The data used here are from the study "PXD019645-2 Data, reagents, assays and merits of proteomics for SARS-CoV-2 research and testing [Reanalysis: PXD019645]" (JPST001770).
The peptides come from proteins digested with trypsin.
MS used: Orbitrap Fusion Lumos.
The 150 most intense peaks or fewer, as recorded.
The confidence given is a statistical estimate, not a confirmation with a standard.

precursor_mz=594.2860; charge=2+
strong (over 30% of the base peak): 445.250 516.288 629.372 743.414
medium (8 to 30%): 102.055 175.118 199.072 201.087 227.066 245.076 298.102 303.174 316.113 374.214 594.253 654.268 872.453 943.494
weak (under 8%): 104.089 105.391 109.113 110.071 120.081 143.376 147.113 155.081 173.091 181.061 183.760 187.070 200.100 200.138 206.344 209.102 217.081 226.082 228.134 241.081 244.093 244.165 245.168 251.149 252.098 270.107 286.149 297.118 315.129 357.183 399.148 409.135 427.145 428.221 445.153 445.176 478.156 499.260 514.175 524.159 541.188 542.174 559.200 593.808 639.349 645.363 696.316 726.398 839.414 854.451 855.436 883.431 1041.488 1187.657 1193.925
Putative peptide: EDAENLAAAQR
Conf.: secure
Modifications: none
Calculated monoisotopic mass: 1186.5578 Da
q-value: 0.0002
Neutral mass: 1186.557 Da
Residues whose order the peaks leave open: E1-D2
Peak labels:
a1: 102.06
int AE-CO: 173.09
y1: 175.12
int DA: 187.07
int AQ: 200.10
int NL-CO: 200.14
int AE: 201.09
a2: 217.08
int EN-H2O: 226.08
b2-H2O: 227.07
int NL: 228.13
int EN: 244.09
b2: 245.08
y2-NH3: 286.15
int AEN-H2O: 297.12
b3-H2O: 298.10
y2: 303.17
int AEN: 315.13
b3: 316.11
y3: 374.21
b4-H2O: 427.15
y4-NH3: 428.22
b4: 445.15
y4: 445.25
y5-NH3: 499.26
y5: 516.29
b5-H2O: 541.19
b5-NH3: 542.17
b5: 559.20
y6: 629.37
b6-H2O: 654.27
y7: 743.41
y8-H2O: 854.45
y8-NH3: 855.44
y8: 872.45
y9: 943.49
y10-NH3: 1041.49